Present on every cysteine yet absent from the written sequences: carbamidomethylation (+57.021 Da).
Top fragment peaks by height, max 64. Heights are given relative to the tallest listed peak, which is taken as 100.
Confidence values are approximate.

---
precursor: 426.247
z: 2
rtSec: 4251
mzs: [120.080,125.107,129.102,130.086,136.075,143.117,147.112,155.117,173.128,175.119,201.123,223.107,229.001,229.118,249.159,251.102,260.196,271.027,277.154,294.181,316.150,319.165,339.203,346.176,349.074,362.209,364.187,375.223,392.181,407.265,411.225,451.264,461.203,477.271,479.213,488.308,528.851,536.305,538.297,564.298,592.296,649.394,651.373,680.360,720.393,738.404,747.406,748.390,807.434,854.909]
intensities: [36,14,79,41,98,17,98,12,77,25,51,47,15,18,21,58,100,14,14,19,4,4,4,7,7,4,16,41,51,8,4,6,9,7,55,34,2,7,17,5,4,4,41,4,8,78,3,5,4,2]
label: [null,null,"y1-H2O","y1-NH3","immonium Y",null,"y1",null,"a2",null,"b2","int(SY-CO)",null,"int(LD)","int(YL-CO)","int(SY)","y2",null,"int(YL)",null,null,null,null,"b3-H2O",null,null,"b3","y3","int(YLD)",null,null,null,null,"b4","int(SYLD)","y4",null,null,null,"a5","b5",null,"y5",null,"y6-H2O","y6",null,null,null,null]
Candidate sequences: {"LSYLDIK": "99%"}
Elemental formula: C40H66N8O12
Calculated monoisotopic mass: 850.4800 Da
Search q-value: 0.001
Neutral mass: 850.479 Da
Residues whose order the peaks leave open: none

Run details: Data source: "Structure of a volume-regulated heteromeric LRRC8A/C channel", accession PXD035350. The study covers Homo sapiens and Mus musculus. Digestion was done with trypsin. Mass spectrometer: Orbitrap Exploris 480.